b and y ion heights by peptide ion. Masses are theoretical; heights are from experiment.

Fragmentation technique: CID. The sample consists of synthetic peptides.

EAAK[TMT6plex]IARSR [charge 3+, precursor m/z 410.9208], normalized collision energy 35
131.579 (int. 100) y2++
175.119 (int. 400) y1
201.087 (int. 166) b2
245.148 (int. 67) y4++
262.151 (int. 166) y2
272.124 (int. 100) b3
301.690 (int. 100) y5++
315.195 (int. 133) b4++
371.737 (int. 233) b5++
407.255 (int. 33) b6++
418.252 (int. 33) y3
480.319 (int. 266) y6++
485.306 (int. 300) b7++
489.289 (int. 266) y4
515.838 (int. 333) y7++
528.822 (int. 999) b8++
551.356 (int. 166) y8++
602.373 (int. 133) y5
629.382 (int. 67) b4

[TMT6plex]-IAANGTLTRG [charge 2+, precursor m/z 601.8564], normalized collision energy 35
232.140 (int. 20) y2
333.188 (int. 30) y3
343.254 (int. 400) b1
414.291 (int. 300) b2
430.733 (int. 20) y9++
446.272 (int. 60) y4
485.328 (int. 210) b3
547.320 (int. 50) y5
564.340 (int. 539) b9++
656.393 (int. 120) b5
718.384 (int. 170) y7
757.441 (int. 300) b6
789.421 (int. 330) y8
860.458 (int. 999) y9
870.525 (int. 230) b7
971.572 (int. 90) b8

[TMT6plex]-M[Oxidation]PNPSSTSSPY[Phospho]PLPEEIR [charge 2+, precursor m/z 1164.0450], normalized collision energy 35
377.206 (int. 170) b1
417.246 (int. 100) y3
546.288 (int. 10) y4
588.301 (int. 170) b3
643.341 (int. 490) y5
685.354 (int. 20) b4
756.425 (int. 20) y6
772.386 (int. 80) b5
778.356 (int. 20) y13++
853.478 (int. 509) y7
859.418 (int. 60) b6
870.398 (int. 40) y15++
927.419 (int. 10) y16++
960.466 (int. 140) b7
975.946 (int. 130) y17++
1047.498 (int. 190) b8
1096.507 (int. 320) y8
1134.530 (int. 639) b9
1193.560 (int. 999) y9
1280.592 (int. 290) y10
1367.624 (int. 150) y11
1468.672 (int. 110) y12
1474.612 (int. 170) b11
1555.704 (int. 110) y13
1642.736 (int. 50) y14
1684.749 (int. 140) b13
1739.789 (int. 310) y15
1853.832 (int. 80) y16
1910.844 (int. 50) b15
1950.885 (int. 420) y17

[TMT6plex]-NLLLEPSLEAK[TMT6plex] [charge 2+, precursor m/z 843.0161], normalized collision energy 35
344.213 (int. 130) b1
376.276 (int. 80) y1
447.313 (int. 160) y2
457.297 (int. 230) b2
570.381 (int. 350) b3
576.355 (int. 70) y3
683.465 (int. 330) b4
689.440 (int. 40) y4
776.472 (int. 40) y5
812.508 (int. 869) b5
873.524 (int. 999) y6
909.561 (int. 20) b6
996.593 (int. 20) b7
1002.567 (int. 280) y7
1109.677 (int. 30) b8
1115.651 (int. 350) y8
1228.735 (int. 190) y9
1238.719 (int. 110) b9
1309.756 (int. 40) b10
1341.819 (int. 70) y10

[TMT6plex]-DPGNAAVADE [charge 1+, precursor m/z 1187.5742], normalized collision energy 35
345.197 (int. 70) b1
499.271 (int. 30) b3
613.314 (int. 200) b4
684.351 (int. 260) b5
755.389 (int. 529) b6
843.384 (int. 549) y9
854.457 (int. 629) b7
925.494 (int. 320) b8
1040.521 (int. 999) b9

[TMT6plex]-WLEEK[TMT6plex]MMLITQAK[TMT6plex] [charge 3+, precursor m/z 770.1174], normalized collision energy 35
376.276 (int. 230) y1
416.250 (int. 110) b1
447.313 (int. 230) y2
529.334 (int. 80) b2
572.842 (int. 150) b5++
575.371 (int. 180) y3
638.362 (int. 320) b6++
658.376 (int. 160) b3
676.419 (int. 639) y4
703.882 (int. 999) b7++
760.424 (int. 440) b8++
761.467 (int. 140) y9++
787.419 (int. 100) b4
789.503 (int. 320) y5
816.966 (int. 779) b9++
825.988 (int. 230) y10++
867.490 (int. 250) b10++
890.509 (int. 160) y11++
902.587 (int. 210) y6
931.520 (int. 280) b11++
947.051 (int. 310) y12++
967.038 (int. 190) b12++
1033.628 (int. 749) y7
1144.677 (int. 20) b5
1164.668 (int. 70) y8
1275.717 (int. 20) b6
1406.758 (int. 20) b7
1519.842 (int. 30) b8
1632.926 (int. 20) b9

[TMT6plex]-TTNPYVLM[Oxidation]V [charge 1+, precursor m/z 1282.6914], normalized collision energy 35
432.266 (int. 20) b2
546.308 (int. 210) b3
643.361 (int. 40) b4
737.390 (int. 100) y6
806.425 (int. 400) b5
851.433 (int. 20) y7
905.493 (int. 999) b6
952.481 (int. 10) y8
1018.577 (int. 919) b7
1165.612 (int. 370) b8

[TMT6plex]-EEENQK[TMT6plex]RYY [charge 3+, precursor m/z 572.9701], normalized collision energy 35
182.081 (int. 13) y1
345.145 (int. 66) y2
359.213 (int. 92) b1
429.755 (int. 53) y4++
488.255 (int. 223) b2
493.785 (int. 53) y5++
501.246 (int. 39) y3
550.806 (int. 999) y6++
608.832 (int. 184) b6++
615.327 (int. 210) y7++
617.298 (int. 368) b3
679.849 (int. 145) y8++
686.883 (int. 13) b7++
731.341 (int. 53) b4
858.503 (int. 13) y4
859.399 (int. 26) b5
986.562 (int. 13) y5

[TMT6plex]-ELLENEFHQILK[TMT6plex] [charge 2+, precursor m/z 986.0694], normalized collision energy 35
359.213 (int. 519) b1
376.276 (int. 879) y1
472.297 (int. 599) b2
489.360 (int. 709) y2
585.381 (int. 519) b3
602.444 (int. 619) y3
621.322 (int. 80) b8++
629.361 (int. 140) y8++
685.351 (int. 440) b9++
693.883 (int. 50) y9++
714.424 (int. 869) b4
730.502 (int. 829) y4
741.893 (int. 280) b10++
750.425 (int. 100) y10++
798.435 (int. 110) b11++
806.967 (int. 310) y11++
828.466 (int. 430) b5
867.561 (int. 889) y5
957.509 (int. 999) b6
1014.630 (int. 669) y6
1104.578 (int. 799) b7
1143.672 (int. 350) y7
1241.636 (int. 539) b8
1257.715 (int. 719) y8
1369.695 (int. 619) b9
1386.758 (int. 470) y9
1482.779 (int. 629) b10
1499.842 (int. 350) y10
1595.863 (int. 529) b11
1612.926 (int. 360) y11

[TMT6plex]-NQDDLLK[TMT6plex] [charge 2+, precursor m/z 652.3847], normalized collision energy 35
344.213 (int. 130) b1
359.239 (int. 70) y4++
376.276 (int. 430) y1
472.272 (int. 110) b2
489.360 (int. 180) y2
587.299 (int. 729) b3
602.444 (int. 859) y3
702.326 (int. 999) b4
717.471 (int. 599) y4
815.410 (int. 280) b5
832.498 (int. 140) y5
928.494 (int. 240) b6
960.556 (int. 90) y6

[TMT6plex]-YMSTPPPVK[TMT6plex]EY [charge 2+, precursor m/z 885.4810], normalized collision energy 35
393.234 (int. 110) b1
481.281 (int. 20) y6++
524.274 (int. 120) b2
529.808 (int. 20) y7++
611.306 (int. 180) b3
668.382 (int. 140) y3
712.354 (int. 470) b4
730.423 (int. 130) b9++
794.944 (int. 330) b10++
864.503 (int. 100) y5
961.556 (int. 160) y6
1058.608 (int. 999) y7
1102.580 (int. 20) b8
1159.656 (int. 100) y8
1246.688 (int. 110) y9
1377.729 (int. 90) y10